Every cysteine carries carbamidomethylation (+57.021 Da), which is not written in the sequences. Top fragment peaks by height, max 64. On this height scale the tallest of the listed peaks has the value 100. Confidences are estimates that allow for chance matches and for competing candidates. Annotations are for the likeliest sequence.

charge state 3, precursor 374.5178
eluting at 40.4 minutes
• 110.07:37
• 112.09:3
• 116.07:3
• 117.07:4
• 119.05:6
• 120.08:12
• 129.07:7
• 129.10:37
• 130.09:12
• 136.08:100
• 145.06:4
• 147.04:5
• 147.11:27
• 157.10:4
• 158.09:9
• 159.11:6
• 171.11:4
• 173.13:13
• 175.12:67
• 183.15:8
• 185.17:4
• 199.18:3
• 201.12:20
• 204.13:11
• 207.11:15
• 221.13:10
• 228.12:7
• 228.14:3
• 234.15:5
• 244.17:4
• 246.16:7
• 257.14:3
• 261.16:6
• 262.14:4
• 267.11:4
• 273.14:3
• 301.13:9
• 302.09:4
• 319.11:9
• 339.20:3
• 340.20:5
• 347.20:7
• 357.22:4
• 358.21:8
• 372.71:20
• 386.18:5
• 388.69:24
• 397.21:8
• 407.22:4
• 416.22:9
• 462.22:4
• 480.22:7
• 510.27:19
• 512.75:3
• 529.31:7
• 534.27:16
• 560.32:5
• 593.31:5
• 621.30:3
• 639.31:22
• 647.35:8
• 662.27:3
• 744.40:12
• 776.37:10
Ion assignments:
m/z 175.12: y1
m/z 246.16: y2
m/z 347.20: y3
m/z 510.27: y4
m/z 639.31: y5
m/z 776.37: y6
m/z 388.69: y6++
m/z 462.22: y7++
m/z 512.75: y8++
m/z 158.09: y1-NH3
m/z 621.30: y5-H2O
m/z 171.11: a2
m/z 267.11: HE internal
m/z 386.18: TFH internal
m/z 110.07: imm. H
m/z 112.09: imm. R-NH3
m/z 120.08: imm. F
m/z 136.08: imm. Y
Match: PTFHEYTAR (0.99)
Calculated monoisotopic mass: 1120.5302 Da | Error: +1.3 ppm | Intensity explained: 47% | Bond coverage: 8 of 8 | Observed mass: 1120.532 Da | Order not fixed by the main ion series: none
Probably co-isolated: YAGSPIHYSK/3 at m/z 374.86, with y1 147.11, y2 234.15, y3 397.21, y4 534.27, y5 647.35, y6 744.40

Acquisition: Proteolysis was carried out with trypsin. MS instrument: Orbitrap Exploris 480 | fragmentation: HCD.